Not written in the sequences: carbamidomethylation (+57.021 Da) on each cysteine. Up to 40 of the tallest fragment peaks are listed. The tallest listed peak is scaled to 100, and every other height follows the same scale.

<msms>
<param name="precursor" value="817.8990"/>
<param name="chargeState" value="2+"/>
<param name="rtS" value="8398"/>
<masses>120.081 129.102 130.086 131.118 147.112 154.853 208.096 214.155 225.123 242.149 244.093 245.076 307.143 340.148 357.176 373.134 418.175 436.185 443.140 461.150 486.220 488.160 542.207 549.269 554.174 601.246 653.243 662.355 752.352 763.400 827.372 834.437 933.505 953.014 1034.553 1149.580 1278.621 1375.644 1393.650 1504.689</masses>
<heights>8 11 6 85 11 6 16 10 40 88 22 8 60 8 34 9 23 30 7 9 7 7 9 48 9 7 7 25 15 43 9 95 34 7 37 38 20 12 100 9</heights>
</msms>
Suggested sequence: LQDEDTVATLLECK, probability 0.99
Molecular formula: C68H115N17O27S | Monoisotopic mass: 1633.7869 Da | Precursor mass error: -2.1 ppm | Share of listed intensity explained: 84% | Cleavages seen: 12 of 13 | Source protein: 2',3'-cyclic-nucleotide 3'-phosphodiesterase (CNP, P09543) | Species: Homo sapiens | Observed mass: 1633.783 Da
Annotated peaks: 1393.650 y12; 834.437 y7; 242.149 b2; 307.143 y2; 549.269 y4; 763.400 y6; 225.123 b2-NH3; 1149.580 y10; 1034.553 y9; 357.176 b3; 933.505 y8; 436.185 y3; 662.355 y5; 418.175 y3-H2O; 244.093 internal-QD; 1278.621 y11; 752.352 y13-H2O^2+; 1375.644 y12-H2O; 129.102 y1-H2O; 147.112 y1; 214.155 a2; 373.134 internal-QDE; 1504.689 y13-NH3; 461.150 internal-DEDT; 340.148 b3-NH3; 245.076 internal-DE; 488.160 internal-QDED; 601.246 b5; 486.220 b4; 130.086 y1-NH3

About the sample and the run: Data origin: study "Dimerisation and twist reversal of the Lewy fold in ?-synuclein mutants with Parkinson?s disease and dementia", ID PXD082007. Species sampled: Homo sapiens. The sample: material: brain; extract: sarkosyl-insoluble fraction; method: label-free LC-MS/MS, Q Exactive Plus. The protease here was trypsin. The method of fragmentation was HCD.